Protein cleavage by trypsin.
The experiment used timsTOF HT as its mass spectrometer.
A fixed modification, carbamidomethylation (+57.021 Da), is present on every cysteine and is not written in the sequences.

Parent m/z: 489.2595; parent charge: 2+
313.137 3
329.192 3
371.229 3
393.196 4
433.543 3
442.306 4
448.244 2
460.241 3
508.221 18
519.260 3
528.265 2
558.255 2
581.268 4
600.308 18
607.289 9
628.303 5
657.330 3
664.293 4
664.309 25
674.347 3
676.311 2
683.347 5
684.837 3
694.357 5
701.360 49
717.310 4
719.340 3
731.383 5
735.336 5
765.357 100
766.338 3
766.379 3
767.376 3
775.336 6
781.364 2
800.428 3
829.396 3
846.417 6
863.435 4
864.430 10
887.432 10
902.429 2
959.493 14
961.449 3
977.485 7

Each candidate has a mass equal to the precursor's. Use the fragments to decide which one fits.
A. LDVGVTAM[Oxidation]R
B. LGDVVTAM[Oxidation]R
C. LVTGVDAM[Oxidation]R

Chosen: C (LVTGVDAM[Oxidation]R). Tally of matched b and y ions: 2 for A, 2 for B and 7 for C.

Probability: 99%
Assigned peaks: 329.192 y3-CH4SO | 371.229 b4 | 393.196 y3 | 508.221 y4 | 600.308 y6-CH4SO | 607.289 y5 | 664.309 y6 | 701.360 y7-CH4SO | 765.357 y7 | 800.428 y8-CH4SO | 846.417 y8-H2O | 864.430 y8